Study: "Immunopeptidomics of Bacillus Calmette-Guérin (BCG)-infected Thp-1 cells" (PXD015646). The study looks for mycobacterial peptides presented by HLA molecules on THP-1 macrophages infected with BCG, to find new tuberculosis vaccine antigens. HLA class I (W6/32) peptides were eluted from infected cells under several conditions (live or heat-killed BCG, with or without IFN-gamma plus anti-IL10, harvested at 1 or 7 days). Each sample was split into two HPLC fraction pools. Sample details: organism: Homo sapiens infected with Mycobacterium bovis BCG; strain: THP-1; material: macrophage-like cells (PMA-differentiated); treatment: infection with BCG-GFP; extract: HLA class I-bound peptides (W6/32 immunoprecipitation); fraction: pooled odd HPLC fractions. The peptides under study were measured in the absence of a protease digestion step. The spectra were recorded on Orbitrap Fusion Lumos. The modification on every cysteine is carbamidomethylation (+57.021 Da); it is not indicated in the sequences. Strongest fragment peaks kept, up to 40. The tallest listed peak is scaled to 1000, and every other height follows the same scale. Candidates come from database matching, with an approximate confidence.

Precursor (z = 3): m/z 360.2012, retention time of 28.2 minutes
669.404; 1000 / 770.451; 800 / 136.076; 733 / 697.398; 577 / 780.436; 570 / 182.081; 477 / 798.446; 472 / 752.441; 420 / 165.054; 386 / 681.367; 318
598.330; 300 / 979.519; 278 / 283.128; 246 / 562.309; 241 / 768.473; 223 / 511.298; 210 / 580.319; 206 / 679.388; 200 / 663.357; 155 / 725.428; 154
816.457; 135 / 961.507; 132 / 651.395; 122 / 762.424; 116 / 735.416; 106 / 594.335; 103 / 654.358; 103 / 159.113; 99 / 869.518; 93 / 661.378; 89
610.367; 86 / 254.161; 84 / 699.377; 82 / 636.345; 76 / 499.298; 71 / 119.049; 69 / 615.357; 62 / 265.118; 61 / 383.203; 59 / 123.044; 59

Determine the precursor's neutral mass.
Mass (neutral) 1077.582 Da, computed as (m/z − 1.00728) × 3.

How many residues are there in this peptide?
It contains 9 residues.

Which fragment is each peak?
- immonium Y, 136.076
- y1, 182.081
- y2-18, 265.118
- y2, 283.128
- int(PRE), 383.203
- int(PREK), 511.298
- int(PREKS), 598.330
- b5, 610.367
- a6, 669.404
- b6-18, 679.388
- b6, 697.398
- y8-18, 961.507
- y8, 979.519

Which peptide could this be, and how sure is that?
VPREKSVTY
Match probability: 0.99

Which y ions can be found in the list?
y1, y2 and y8.

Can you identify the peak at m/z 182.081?
For m/z 182.081, the assignment is y1: the last residue (Y), charge 1+.